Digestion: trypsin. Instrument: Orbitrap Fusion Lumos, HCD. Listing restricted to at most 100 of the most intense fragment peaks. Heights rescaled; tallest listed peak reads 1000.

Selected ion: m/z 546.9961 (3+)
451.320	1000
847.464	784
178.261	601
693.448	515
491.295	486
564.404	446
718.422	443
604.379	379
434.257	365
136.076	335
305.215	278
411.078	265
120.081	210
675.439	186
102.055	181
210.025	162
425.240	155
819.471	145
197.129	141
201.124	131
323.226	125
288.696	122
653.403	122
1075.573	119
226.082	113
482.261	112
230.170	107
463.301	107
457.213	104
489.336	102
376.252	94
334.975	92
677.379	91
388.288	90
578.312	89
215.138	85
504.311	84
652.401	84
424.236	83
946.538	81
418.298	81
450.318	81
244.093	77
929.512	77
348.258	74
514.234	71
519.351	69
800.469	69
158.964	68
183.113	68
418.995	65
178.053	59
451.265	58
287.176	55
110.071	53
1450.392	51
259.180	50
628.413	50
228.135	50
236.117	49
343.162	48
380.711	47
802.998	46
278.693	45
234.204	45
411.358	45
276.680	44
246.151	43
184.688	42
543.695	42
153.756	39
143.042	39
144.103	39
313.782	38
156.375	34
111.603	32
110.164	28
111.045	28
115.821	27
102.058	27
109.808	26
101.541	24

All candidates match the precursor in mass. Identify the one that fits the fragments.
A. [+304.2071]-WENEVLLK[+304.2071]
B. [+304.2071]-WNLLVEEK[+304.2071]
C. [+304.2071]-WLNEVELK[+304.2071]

Answer: C
Matched b and y ions stand at 4 for A, 3 for B and 9 for C.

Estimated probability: 99%
Ions assigned: 451.320 (y1), 564.404 (y2), 693.448 (y3), 491.295 (b1), 604.379 (b2), 718.422 (b3), 847.464 (b4), 946.538 (b5), 1075.573 (b6), 675.439 (y3-H2O), 929.512 (b5-NH3), 463.301 (a1), 819.471 (a4), 226.082 (NE-H2O internal), 228.135 (LN internal), 244.093 (NE internal), 343.162 (NEV internal), 102.055 (imm E), 305.215 (whole tag)